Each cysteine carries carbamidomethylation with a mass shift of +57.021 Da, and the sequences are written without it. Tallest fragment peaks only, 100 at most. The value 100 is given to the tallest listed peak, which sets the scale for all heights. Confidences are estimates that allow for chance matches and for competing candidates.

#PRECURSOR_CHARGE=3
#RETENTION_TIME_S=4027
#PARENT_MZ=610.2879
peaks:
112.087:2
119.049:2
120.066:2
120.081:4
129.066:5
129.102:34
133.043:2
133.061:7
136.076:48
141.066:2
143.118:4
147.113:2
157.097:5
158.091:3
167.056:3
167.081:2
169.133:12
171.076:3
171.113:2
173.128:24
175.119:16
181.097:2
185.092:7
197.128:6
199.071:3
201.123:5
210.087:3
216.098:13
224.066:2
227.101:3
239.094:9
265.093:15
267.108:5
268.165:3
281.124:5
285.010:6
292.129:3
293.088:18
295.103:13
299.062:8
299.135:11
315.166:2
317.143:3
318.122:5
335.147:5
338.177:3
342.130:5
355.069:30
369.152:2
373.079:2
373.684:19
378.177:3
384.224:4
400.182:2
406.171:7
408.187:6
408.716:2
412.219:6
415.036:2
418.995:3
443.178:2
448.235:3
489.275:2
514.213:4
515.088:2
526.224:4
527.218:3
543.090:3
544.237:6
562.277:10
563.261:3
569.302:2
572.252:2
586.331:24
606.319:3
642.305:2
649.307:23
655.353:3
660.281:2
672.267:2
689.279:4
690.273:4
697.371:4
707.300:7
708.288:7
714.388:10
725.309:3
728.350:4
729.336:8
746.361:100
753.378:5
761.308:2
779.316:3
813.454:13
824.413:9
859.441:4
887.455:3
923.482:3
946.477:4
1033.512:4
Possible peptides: {"TNTTGSYASSLPSNLCR": "confident"}
Precursor error: -0.1 ppm; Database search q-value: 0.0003; Order not shown by the fragments: T1-N2, T4-Y7
Annotation:
ion	m/z
R-NH3 immonium	112.087
C(cam) immonium	133.043
Y immonium	136.076
internal PS-CO	157.097
y1-NH3	158.091
internal PS-H2O	167.081
internal SL-CO	173.128
y1	175.119
internal PS	185.092
b2-NH3	199.071
internal SL	201.123
b2	216.098
b3-H2O	299.135
internal SNL	315.166
b3	317.143
y2-NH3	318.122
y2	335.147
y6^2	373.684
b4-H2O	400.182
internal LPSN	412.219
y3	448.235
b6-H2O	544.237
y4	562.277
internal PSNLC	572.252
y5	649.307
b7-H2O	707.300
b7-NH3	708.288
b7	725.309
y6-H2O	728.350
y6-NH3	729.336
y6	746.361
b8-NH3	779.316
y7	859.441
y8	946.477
y9	1033.512

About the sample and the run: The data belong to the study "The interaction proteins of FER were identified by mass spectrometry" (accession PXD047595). In terms of species, the sample is from Arabidopsis thaliana. Immunoprecipitation-mass spectrometry was used to identify proteins interacting with the receptor-like kinase FERONIA in Arabidopsis, using FER-GFP transgenic plants. A control pull-down was compared with FER-GFP pull-downs at 0 h and 6 h. Recorded for this sample: genotype: FER-GFP transgenic; treatment: FER-GFP pull-down. The digesting enzyme was trypsin. The fragmentation method was HCD, and the measurements were made on Q Exactive Plus.